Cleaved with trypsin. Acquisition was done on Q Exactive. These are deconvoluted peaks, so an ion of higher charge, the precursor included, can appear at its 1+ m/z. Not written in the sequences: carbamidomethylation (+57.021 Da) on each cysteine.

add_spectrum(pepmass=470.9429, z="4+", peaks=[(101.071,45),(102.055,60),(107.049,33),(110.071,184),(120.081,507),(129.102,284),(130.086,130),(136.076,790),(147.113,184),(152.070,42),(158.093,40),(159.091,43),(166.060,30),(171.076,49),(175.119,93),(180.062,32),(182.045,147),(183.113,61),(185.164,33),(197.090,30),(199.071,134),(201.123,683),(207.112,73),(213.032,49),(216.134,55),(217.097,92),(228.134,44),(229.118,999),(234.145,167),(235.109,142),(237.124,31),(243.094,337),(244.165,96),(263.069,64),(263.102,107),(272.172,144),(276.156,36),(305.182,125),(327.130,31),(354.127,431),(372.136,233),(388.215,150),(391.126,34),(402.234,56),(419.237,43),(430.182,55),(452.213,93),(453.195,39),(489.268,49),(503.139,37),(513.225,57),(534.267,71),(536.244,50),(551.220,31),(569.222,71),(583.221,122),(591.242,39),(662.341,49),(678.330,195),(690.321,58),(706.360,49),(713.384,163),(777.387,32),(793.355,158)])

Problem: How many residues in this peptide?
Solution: It contains 15 residues.

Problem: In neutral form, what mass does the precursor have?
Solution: Mass (neutral) 1879.742 Da, computed as (m/z − 1.00728) × 4.

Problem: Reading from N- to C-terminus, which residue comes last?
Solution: K, that is, lysine.

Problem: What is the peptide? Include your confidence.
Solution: DM[Oxidation]QWHPHGCYTM[Oxidation]ASK (0.99)

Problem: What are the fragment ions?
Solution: y1 at 147.113 | y2 at 234.145 | y3 at 305.182 | y4 at 452.213 | b2 at 263.069 | b3 at 391.126 | b9^2 at 583.221 | y1-18 at 129.102 | y1-17 at 130.086 | y2-18 at 216.134 | y5-64 at 489.268 | b2-64 at 199.071 | b3-64 at 327.130 | imm Q at 101.071 | imm H at 110.071 | imm Y at 136.076 | imm W at 159.091

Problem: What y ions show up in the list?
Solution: y1, y2, y3 and y4.